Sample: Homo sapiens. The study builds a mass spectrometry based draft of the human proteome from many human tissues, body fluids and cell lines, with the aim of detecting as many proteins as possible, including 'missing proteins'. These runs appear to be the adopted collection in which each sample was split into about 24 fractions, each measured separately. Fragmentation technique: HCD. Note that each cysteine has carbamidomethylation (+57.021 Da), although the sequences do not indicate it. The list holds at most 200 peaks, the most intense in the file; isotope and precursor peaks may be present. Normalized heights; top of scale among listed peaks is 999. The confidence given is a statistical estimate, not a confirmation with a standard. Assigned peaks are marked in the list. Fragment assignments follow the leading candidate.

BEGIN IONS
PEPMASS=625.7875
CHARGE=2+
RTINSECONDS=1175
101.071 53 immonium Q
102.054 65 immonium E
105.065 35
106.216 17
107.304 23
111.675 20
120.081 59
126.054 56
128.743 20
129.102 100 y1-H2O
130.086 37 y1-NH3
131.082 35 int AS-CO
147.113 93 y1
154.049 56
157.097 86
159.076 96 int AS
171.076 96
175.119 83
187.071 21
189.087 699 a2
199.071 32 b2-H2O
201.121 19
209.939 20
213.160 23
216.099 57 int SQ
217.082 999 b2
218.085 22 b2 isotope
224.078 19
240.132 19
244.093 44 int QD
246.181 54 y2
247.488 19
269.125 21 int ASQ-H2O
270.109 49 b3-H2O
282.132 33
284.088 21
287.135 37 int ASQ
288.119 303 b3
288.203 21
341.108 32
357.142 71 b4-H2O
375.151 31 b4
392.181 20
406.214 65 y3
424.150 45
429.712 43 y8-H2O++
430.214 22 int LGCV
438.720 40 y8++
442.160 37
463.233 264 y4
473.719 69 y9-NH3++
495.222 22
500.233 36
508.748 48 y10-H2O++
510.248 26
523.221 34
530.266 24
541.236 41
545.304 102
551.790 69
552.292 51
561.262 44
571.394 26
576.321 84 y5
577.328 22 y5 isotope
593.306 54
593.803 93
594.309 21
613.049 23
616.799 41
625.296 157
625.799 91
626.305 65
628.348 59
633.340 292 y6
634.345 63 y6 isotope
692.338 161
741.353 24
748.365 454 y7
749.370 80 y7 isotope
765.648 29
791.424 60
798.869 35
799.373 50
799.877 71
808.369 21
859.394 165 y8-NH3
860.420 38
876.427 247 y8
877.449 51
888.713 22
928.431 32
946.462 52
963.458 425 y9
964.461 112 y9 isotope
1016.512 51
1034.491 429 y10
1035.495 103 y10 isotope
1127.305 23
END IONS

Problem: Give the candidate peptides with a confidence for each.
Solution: SEASQDGLGCVK
How sure: very high